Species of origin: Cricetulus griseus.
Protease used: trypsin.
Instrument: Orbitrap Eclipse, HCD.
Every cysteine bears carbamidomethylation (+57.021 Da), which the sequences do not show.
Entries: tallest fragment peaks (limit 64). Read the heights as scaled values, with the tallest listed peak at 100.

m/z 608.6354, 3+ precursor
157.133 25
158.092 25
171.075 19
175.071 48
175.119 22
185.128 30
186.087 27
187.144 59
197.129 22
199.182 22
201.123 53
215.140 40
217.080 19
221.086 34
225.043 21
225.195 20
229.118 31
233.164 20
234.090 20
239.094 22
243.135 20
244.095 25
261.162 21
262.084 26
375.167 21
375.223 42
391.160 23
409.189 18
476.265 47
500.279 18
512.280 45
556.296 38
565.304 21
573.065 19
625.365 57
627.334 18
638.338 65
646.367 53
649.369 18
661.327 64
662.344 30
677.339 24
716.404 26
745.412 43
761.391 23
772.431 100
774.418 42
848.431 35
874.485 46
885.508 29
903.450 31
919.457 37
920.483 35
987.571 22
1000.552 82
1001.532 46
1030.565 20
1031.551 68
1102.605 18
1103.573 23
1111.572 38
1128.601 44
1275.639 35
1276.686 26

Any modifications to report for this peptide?
No, there is none to report.

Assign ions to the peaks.
375.22 → y3 +LDK
512.28 → y4 +H
625.37 → y5 +L
772.43 → y6 +F
885.51 → y7 +I
1000.55 → y8 +D
1128.60 → y9 +Q
638.34 → y10^2 +F
175.07 → b2 +SS
1111.57 → y9-NH3
556.30 → y9-NH3^2
375.17 → internal-CTL
391.16 → internal-FQD

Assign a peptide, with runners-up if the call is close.
SSCTLFQDIFLHLDK
Confidence: near certain, 99%
Runners-up: none

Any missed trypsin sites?
It has none.

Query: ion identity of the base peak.
The ion at m/z 772.431 is y6, corresponding to the last 6 residues (FLHLDK), charge 1+.

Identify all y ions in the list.
y3, y4, y5, y6, y7, y8, y9 and y10.

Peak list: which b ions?
b2.